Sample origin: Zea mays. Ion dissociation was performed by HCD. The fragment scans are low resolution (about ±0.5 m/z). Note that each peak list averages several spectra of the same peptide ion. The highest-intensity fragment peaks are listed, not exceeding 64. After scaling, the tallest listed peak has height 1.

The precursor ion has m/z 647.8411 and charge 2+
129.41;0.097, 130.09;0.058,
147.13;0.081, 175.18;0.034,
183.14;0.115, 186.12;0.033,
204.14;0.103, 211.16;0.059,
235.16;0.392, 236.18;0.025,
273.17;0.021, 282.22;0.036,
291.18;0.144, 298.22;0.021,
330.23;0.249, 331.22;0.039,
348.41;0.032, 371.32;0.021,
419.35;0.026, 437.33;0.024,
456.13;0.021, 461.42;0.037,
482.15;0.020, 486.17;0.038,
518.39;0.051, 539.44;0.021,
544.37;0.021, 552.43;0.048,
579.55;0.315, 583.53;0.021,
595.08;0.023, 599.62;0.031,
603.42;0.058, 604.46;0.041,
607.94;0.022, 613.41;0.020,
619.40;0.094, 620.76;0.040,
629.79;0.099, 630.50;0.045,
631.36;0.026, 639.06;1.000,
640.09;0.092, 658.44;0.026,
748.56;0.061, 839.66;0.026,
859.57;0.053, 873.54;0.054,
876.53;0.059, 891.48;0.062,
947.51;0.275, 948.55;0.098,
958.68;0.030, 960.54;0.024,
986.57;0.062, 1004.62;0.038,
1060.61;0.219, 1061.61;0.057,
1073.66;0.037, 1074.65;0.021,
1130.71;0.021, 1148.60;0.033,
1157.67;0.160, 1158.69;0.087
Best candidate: HPLAQETGGLSGK (prob. 99%)
Calculated mass: 1293.6677 Da; Share of listed intensity explained: 75%; Cleavages seen: 12 of 12
Ion assignments: 130.09 y1-NH3; 147.13 y1; 186.12 y2-H2O; 204.14 y2; 235.16 b2; 273.17 y3-H2O; 291.18 y3; 330.23 b3-H2O; 419.35 b4; 461.42 y5; 518.39 y6; 579.55 y12++; 619.40 y7; 639.06 precursor-H2O++; 658.44 b6-H2O; 748.56 y8; 873.54 b9-H2O; 876.53 y9; 891.48 b9; 947.51 y10; 948.55 y10 isotope; 986.57 b10-H2O; 1004.62 b10; 1060.61 y11; 1061.61 y11 isotope; 1073.66 b11-H2O; 1130.71 b12-H2O; 1148.60 b12; 1157.67 y12; 1158.69 y12 isotope